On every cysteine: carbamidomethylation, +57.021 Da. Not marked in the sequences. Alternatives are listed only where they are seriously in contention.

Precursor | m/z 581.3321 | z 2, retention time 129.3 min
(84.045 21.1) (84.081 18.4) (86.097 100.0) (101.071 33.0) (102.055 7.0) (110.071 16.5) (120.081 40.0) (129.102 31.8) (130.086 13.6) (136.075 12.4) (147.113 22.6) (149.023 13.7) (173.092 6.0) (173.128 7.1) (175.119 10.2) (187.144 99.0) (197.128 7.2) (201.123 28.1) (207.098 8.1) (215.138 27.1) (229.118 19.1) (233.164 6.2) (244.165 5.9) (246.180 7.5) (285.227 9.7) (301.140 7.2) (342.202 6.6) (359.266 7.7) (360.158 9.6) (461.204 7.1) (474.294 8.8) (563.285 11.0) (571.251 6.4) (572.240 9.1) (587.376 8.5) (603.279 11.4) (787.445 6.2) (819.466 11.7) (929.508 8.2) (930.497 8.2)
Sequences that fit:
- TLQTMLDLVK - 0.99
Molecular formula: C51H92N12O16S | Theoretical neutral mass: 1160.6475 Da | Backbone bonds with an ion: 7 of 9 | Source protein: 26S proteasome non-ATPase regulatory subunit 14 (SmPOH, O16154) | Residues: 247-256 | Organism: Schistosoma mansoni
Fragment ions:
imm(Q-NH3)	84.045
imm(K-NH3)	84.081
imm(L/I)	86.097
imm(Q)	101.071
y1-H2O	129.102
y1-NH3	130.086
y1	147.113
a2	187.144
b2-H2O	197.128
internal LD-CO	201.123
b2	215.138
internal LD	229.118
y2	246.180
internal LDL	342.202
y3	359.266
internal MLD	360.158
internal TMLD	461.204
y4	474.294
y5	587.376
y7	819.466
y8-H2O	929.508
y8-NH3	930.497

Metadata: Taxon: Schistosoma mansoni. Recorded for this sample: material: male head; time: adult, 45 days after mouse infection; sex: male. Digestion protease: trypsin.